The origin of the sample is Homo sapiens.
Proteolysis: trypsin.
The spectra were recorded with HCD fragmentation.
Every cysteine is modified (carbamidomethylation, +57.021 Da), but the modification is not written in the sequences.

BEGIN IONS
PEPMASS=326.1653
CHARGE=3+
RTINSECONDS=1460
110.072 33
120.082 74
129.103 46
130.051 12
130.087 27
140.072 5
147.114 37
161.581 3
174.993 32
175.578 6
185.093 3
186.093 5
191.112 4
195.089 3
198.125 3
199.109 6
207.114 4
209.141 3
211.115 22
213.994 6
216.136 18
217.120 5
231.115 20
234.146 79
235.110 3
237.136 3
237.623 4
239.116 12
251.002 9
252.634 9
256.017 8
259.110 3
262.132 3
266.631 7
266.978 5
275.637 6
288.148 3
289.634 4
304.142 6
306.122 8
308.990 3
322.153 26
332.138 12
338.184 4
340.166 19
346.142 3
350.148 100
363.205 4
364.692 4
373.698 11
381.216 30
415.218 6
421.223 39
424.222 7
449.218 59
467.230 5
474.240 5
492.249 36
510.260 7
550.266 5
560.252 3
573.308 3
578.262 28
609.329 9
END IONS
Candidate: ETHVEFSK (near certain)
Modifications: none
Monoisotopic mass: 975.4662 Da
Explained intensity: 70%
Bonds covered: 7 of 7
From protein: Sterile alpha motif domain-containing protein 15 (SAMD15, Q9P1V8)
Precursor neutral mass: 975.474 Da
Order not shown by the fragments: none
Fragment ions: 147.114: y1 | 234.146: y2 | 381.216: y3 | 191.112: y3 2+ | 510.260: y4 | 609.329: y5 | 373.698: y6 2+ | 424.222: y7 2+ | 467.230: b4 | 129.103: y1-H2O | 130.087: y1-NH3 | 216.136: y2-H2O | 217.120: y2-NH3 | 363.205: y3-H2O | 492.249: y4-H2O | 364.692: y6-H2O 2+ | 415.218: y7-H2O 2+ | 350.148: b3-H2O | 175.578: b3-H2O 2+ | 449.218: b4-H2O | 578.262: b5-H2O | 289.634: b5-H2O 2+ | 340.166: a3 | 207.114: internal FS-CO | 209.141: internal HV-CO | 235.110: internal FS | 237.136: internal HV | 239.116: internal TH | 338.184: internal THV | 110.072: immonium H | 120.082: immonium F